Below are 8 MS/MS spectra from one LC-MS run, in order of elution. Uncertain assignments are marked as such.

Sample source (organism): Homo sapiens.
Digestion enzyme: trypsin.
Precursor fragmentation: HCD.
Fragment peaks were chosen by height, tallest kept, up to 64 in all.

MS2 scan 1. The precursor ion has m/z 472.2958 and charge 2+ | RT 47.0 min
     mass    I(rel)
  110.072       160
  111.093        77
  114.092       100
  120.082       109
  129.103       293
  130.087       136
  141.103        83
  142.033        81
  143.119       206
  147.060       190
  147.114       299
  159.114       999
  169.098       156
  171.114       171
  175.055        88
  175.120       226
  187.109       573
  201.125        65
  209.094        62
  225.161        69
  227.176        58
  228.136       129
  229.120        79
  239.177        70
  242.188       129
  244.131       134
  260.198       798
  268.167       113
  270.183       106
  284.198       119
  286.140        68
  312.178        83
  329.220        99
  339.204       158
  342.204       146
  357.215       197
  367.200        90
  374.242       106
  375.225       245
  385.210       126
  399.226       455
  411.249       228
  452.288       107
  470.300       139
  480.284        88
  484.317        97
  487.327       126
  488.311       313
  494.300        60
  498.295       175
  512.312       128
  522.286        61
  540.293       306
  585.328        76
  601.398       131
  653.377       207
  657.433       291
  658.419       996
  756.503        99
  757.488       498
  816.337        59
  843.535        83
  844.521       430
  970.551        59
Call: VSVGILN(deam)IK (prob. 0.99)
Modifications: deamidation on N7 | Formula: C43H78N10O13 | Species: Homo sapiens
Interpreted peaks: y1 (147.114); y2 (260.198); y3 (375.225); y4 (488.311); y5 (601.398); y6 (658.419); y7 (757.488); y8 (844.521); b2 (187.109); y1-H2O (129.103); y1-NH3 (130.087); y2-H2O (242.188); y3-H2O (357.215); y4-H2O (470.300); b2-H2O (169.098); b3-H2O (268.167); a2 (159.114); int GI-CO (143.119); int GI (171.114); int LN(deam)-CO (201.125); int IL (227.176); int LN(deam) (229.120); int SVG (244.131); int VGI (270.183); int GIL (284.198); int ILN(deam) (342.204); int GILN(deam) (399.226)

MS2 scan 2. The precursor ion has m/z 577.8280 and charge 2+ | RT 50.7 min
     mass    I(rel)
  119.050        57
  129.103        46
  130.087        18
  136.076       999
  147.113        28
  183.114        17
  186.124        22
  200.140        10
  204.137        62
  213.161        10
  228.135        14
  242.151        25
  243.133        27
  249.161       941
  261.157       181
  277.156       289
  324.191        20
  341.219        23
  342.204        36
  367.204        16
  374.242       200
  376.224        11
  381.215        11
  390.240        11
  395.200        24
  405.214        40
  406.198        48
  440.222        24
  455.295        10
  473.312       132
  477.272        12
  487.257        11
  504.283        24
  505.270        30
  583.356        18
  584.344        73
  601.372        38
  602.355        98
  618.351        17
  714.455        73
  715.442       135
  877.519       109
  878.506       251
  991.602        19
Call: YLYLQ(deam)VLGGK (prob. 0.99)
Modifications: deamidation on Q5 | Formula: C56H87N11O15 | Species: Homo sapiens
Interpreted peaks: y1 (147.113); y2 (204.137); y3 (261.157); y4 (374.242); y5 (473.312); y6 (602.355); y7 (715.442); y8 (878.506); y9 (991.602); b2 (277.156); b3 (440.222); y1-H2O (129.103); y1-NH3 (130.087); y2-H2O (186.124); a2 (249.161); int VL (213.161); int LGG (228.135); int LQ(deam)V (342.204); int LYL (390.240); int YLQ(deam) (406.198); int YLQ(deam)V (505.270); imm(Y) (136.076)

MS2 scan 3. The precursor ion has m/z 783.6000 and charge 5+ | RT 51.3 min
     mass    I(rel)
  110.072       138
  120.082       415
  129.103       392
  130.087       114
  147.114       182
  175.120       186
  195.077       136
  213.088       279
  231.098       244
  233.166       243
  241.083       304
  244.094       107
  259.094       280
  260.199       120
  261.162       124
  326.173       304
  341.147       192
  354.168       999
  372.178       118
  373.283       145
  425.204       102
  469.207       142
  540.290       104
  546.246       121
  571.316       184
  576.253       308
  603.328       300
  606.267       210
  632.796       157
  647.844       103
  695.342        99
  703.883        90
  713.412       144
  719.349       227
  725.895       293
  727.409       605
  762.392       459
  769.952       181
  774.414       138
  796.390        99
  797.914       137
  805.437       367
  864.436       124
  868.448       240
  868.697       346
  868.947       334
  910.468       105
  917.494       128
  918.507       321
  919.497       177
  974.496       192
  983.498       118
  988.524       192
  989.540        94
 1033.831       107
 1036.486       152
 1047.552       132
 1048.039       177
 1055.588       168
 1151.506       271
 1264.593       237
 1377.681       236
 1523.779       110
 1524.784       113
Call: (ac)-M(ox)DVHGRIREILAETIREELAPDQQHLSTEDLIK (prob. 0.90)
Modifications: acetylation on the N-terminus and oxidation on M1 | Formula: C167H277N49O57S | Species: Homo sapiens
Interpreted peaks: y1 (147.114); y2 (260.199); y3 (373.283); y7 (805.437); y9 (1055.588); y13 (1523.779); y13++ (762.392); y14++ (797.914); y17++ (983.498); b22+++ (868.448); y1-H2O (129.103); y1-NH3 (130.087); y11-NH3++ (647.844); y16-NH3++ (910.468); y17-H2O++ (974.496); b2-CH4SO (241.083); b7-H2O++ (425.204); int PDQ (341.147); int EEL-H2O (354.168); int EEL (372.178); int PDQQ (469.207); int PDQQH (606.267); int PDQQHL (719.349); imm(H) (110.072); y13 M+1 (1524.784)

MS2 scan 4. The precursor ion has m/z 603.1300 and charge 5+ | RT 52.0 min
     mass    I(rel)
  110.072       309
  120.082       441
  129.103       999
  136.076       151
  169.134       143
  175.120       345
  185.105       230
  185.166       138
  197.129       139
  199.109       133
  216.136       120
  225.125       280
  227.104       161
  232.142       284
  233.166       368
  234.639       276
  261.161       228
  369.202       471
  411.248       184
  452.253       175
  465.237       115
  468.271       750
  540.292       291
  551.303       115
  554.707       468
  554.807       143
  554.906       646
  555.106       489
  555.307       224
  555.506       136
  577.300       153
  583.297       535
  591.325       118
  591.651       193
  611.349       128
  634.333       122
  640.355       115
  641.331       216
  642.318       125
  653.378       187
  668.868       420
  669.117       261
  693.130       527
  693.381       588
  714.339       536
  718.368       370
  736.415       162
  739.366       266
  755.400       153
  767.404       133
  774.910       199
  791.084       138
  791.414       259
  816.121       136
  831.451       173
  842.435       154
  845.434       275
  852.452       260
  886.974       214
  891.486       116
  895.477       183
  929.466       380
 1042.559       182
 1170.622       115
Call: (ac)-SLPPEKASELKQLIHQQLSKMDVHGR (prob. 0.99)
Modifications: acetylation on the N-terminus | Formula: C131H219N39O40S | Species: Homo sapiens
Interpreted peaks: y1 (175.120); y2 (232.142); y3 (369.202); y3++ (185.105); y4 (468.271); y4++ (234.639); y5 (583.297); y6 (714.339); y7 (842.435); y8 (929.466); y8++ (465.237); y9 (1042.559); y12++ (718.368); y13++ (774.910); y14++ (831.451); y15++ (895.477); y21+++ (816.121); y23+++ (891.486); y24^5 (554.707); b8 (852.452); y10-NH3++ (577.300); y11-NH3++ (641.331); y15-NH3++ (886.974); b2-H2O (225.125); int PE-CO (199.109); int SK (216.136); int PE (227.104); int PPEK (452.253); imm(H) (110.072); y24^5 M+1 (554.906); y24^5 M+2 (555.106); y24^5 M+3 (555.307)

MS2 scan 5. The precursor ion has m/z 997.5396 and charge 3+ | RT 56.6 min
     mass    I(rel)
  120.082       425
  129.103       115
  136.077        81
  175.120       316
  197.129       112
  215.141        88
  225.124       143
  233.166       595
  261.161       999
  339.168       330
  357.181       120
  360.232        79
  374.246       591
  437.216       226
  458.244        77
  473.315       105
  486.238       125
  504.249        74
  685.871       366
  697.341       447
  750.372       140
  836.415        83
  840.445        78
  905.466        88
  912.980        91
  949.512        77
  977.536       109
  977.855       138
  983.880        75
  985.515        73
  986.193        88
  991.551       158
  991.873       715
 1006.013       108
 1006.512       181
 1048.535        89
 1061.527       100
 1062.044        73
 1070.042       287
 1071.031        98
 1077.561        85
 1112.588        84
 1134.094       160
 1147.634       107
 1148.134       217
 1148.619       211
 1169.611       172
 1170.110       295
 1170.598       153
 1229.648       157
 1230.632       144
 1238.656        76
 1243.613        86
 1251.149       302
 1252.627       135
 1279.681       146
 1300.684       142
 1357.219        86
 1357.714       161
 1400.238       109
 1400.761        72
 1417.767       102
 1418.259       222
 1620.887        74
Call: LFLVYAKQWWREYLQIRPSHNSR (prob. 0.90)
Modifications: none | Formula: C141H208N40O33 | Species: Homo sapiens
Interpreted peaks: y1 (175.120); y6 (697.341); y11++ (685.871); b2 (261.161); b3 (374.246); b4 (473.315); b12 (1620.887); b17++ (1147.634); y7-NH3 (836.415); y9-NH3 (1077.561); y15-NH3++ (1006.013); y16-NH3++ (1070.042); y17-NH3++ (1134.094); y18-NH3++ (1169.611); y19-NH3++ (1251.149); y20-NH3++ (1300.684); y21-NH3++ (1357.219); b22-NH3++ (1400.238); a2 (233.166); prec-NH3+++ (991.873); int FLV (360.232); imm(F) (120.082); imm(Y) (136.077); y15-NH3++ M+1 (1006.512); b17++ M+1 (1148.134); y18-NH3++ M+1 (1170.110); y21-NH3++ M+1 (1357.714)

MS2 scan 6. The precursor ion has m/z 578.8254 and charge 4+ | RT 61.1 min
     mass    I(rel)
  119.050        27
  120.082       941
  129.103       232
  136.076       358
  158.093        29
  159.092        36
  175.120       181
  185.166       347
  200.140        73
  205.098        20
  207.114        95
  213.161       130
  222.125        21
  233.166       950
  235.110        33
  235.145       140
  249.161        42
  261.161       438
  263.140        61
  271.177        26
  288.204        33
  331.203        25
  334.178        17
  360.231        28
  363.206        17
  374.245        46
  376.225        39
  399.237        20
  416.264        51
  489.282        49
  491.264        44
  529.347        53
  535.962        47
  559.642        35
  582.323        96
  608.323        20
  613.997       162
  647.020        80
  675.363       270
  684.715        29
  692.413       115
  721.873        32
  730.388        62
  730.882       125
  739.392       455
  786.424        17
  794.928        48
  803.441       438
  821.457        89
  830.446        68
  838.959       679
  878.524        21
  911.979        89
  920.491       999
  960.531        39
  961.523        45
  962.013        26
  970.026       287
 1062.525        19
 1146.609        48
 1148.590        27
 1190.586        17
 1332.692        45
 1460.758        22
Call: LFLVYAKQWWREYLQIR (prob. 0.99)
Modifications: none | Formula: C114H166N28O24 | Species: Homo sapiens
Interpreted peaks: y1 (175.120); y2 (288.204); y3 (416.264); y4 (529.347); y5 (692.413); y6 (821.457); y7++ (489.282); y8++ (582.323); y9++ (675.363); y10++ (739.392); y11++ (803.441); y11+++ (535.962); y12++ (838.959); y12+++ (559.642); y13++ (920.491); y13+++ (613.997); y14++ (970.026); y14+++ (647.020); y15+++ (684.715); b2 (261.161); b3 (374.245); y1-NH3 (158.093); y2-NH3 (271.177); y3-NH3 (399.237); y7-NH3 (960.531); y8-NH3 (1146.609); y9-NH3 (1332.692); y10-NH3 (1460.758); y10-H2O++ (730.388); y10-NH3++ (730.882); y11-NH3++ (794.928); y12-NH3++ (830.446); y13-NH3++ (911.979); a2 (233.166); int LV-CO (185.166); int AK (200.140); int YA-CO (207.114); int LV (213.161); int YA (235.110); int VY-CO (235.145); int VY (263.140); int VYA (334.178); int FLV (360.231); int YAK (363.206); int LVY (376.225); int YAKQ (491.264); imm(F) (120.082); imm(Y) (136.076); imm(W) (159.092)

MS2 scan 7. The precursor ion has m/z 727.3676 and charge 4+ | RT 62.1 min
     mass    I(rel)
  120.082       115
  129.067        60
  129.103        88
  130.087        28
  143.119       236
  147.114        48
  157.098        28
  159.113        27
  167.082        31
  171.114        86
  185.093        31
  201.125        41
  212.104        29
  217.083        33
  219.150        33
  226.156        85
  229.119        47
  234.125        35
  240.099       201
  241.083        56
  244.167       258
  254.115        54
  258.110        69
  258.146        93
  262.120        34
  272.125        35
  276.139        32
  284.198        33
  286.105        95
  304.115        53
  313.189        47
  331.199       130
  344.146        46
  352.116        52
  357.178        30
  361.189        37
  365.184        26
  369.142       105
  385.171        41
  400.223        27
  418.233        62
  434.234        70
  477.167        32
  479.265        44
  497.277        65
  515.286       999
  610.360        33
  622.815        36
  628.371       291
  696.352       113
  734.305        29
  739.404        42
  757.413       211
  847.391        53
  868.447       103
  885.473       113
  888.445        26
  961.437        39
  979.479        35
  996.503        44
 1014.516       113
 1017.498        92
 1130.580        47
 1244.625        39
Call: GIIDDVM(ox)KELNFVTDSVEQELPSSPK (prob. 0.99)
Modifications: oxidation on M7 | Formula: C126H204N30O46S | Species: Homo sapiens
Interpreted peaks: y1 (147.114); y2 (244.167); y3 (331.199); y4 (418.233); y5 (515.286); y5++ (258.146); y6 (628.371); y7 (757.413); y8 (885.473); y9 (1014.516); b2 (171.114); b3 (284.198); b9 (1017.498); b10 (1130.580); b11 (1244.625); b11++ (622.815); b12++ (696.352); y1-H2O (129.103); y1-NH3 (130.087); y2-H2O (226.156); y3-H2O (313.189); y3-H2O++ (157.098); y4-H2O (400.223); y5-H2O (497.277); y6-H2O (610.360); y7-H2O (739.404); y8-NH3 (868.447); y8-H2O++ (434.234); y9-H2O (996.503); a2 (143.119); int PS-H2O (167.082); int PS (185.093); int VT (201.125); int TD (217.083); int ID (229.119); int NF-CO (234.125); int EQ-H2O (240.099); int PSS-H2O (254.115); int EQ (258.110); int NF (262.120); int PSS (272.125); int M(ox)K (276.139); int TDS-H2O (286.105); int TDS (304.115); int IDD (344.146); int ELN (357.178); int NFV (361.189); int DDVM(ox) (477.167); imm(F) (120.082)

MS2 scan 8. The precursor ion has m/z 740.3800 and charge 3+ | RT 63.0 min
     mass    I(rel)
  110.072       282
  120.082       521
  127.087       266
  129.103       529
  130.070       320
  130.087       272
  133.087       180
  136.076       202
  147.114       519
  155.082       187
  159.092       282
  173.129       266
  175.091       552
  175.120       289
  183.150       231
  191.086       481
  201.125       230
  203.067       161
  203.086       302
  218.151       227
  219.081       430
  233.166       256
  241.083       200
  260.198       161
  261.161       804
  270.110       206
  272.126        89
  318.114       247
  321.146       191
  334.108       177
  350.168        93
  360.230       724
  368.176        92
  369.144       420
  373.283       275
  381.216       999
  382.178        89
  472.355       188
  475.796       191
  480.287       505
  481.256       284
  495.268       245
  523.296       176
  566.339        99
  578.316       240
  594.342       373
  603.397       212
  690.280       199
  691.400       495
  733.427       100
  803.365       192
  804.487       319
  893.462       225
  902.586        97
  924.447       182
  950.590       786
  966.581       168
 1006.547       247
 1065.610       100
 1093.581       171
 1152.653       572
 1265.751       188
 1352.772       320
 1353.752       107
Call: M(ox)ADSTTMLSISDPIHMVLIK (prob. 0.55); MADSTTM(ox)LSISDPIHMVLIK (prob. 0.45)
Species: Homo sapiens
Interpreted peaks, taking the likeliest candidate: y1 (147.114); y2 (260.198); y3 (373.283); y4 (472.355); y5 (603.397); y8 (950.590); y8++ (475.796); y9 (1065.610); y10 (1152.653); y11 (1265.751); y12 (1352.772); y13++ (733.427); b2 (219.081); b3 (334.108); y1-H2O (129.103); y1-NH3 (130.087); b2-CH4SO (155.082); b3-CH4SO (270.110); b7-CH4SO (690.280); b8-CH4SO (803.365); a2 (191.086); int HMV (368.176); int PIHMV (578.316); int PIHMVL (691.400); imm(H) (110.072)